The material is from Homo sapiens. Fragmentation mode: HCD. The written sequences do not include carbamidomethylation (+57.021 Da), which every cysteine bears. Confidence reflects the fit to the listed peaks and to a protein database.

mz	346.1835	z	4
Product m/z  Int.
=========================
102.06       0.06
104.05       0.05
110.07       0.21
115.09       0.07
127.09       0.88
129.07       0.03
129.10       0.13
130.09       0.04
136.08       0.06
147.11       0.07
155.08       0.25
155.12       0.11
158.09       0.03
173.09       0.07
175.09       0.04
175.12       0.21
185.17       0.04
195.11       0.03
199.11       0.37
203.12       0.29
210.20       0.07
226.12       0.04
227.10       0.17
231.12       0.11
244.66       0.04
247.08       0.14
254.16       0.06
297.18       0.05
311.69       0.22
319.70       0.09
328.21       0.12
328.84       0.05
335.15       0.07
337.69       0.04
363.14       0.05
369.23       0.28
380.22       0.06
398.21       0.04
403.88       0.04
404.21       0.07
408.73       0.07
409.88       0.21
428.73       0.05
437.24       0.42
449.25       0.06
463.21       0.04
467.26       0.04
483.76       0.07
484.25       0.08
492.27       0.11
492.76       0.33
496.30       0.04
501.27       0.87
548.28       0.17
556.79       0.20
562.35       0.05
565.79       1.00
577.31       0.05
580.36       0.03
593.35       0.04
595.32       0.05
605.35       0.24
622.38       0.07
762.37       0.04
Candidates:
* GPPQ[Deamidated]QGGHPRPPR, good, 95%
Elemental formula: C59H92N22O17 | Error: +2.8 ppm | Explained intensity: 66% | From protein: Salivary acidic proline-rich phosphoprotein 1/2 (PRH1, P02810) | Protein positions: 110-122 | Organism: Homo sapiens | Precursor neutral mass: 1380.705 Da
Peak assignments: 110.07 (immonium H); 127.09 (a2); 155.08 (b2); 158.09 (y1-NH3); 175.12 (y1); 195.11 (int PP); 199.11 (int PQ[Deamidated]-CO); 227.10 (int PQ[Deamidated]); 254.16 (y2-H2O); 311.69 (y5²⁺); 369.23 (y3); 380.22 (y6²⁺); 408.73 (y7²⁺); 409.88 (y11³⁺); 428.73 (y8-NH3²⁺); 437.24 (y8²⁺); 492.76 (y9-NH3²⁺); 501.27 (y9²⁺); 565.79 (y10²⁺); 605.35 (y5-NH3); 622.38 (y5)